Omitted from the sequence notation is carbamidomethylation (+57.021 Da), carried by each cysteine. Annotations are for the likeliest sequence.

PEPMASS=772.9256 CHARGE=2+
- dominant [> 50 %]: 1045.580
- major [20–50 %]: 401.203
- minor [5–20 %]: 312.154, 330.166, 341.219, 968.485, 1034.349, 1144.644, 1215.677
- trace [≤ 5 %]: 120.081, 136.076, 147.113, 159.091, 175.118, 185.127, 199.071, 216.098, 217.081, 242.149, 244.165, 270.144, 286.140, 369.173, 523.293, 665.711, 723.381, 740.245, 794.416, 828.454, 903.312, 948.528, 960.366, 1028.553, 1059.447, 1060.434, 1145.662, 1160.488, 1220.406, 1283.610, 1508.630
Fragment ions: 175.118 -> y1, 948.528 -> y8, 1045.580 -> y9, 523.293 -> y9^2+, 1144.644 -> y10, 1215.677 -> y11, 217.081 -> b2, 330.166 -> b3, 401.203 -> b4, 1028.553 -> y9-NH3, 199.071 -> b2-H2O, 312.154 -> b3-H2O, 185.127 -> int(IA), 136.076 -> imm(Y)
Suggested sequence: DTIAVPNNGYVIIR
How sure: very likely, 90%
PTMs: none
Molecular formula: C69H113N19O21
Mass error: +0.5 ppm
Explained intensity: 67%
Cleavages seen: 6 of 13
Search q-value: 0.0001
Neutral mass: 1543.837 Da
Order not shown by the fragments: D1-T2, N7-I13

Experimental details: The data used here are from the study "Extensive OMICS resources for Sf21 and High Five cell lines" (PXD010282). The study covers Spodoptera frugiperda and Trichoplusia ni. Sample details: strain: High Five; material: cells; extract: tryptic peptides, high pH reversed-phase prefractionated; method: MaxQuant Andromeda peak list, HCD FTMS. The protease used was trypsin. Peaks come from MaxQuant's processed lists, in which most multiply charged fragments are given as 1+.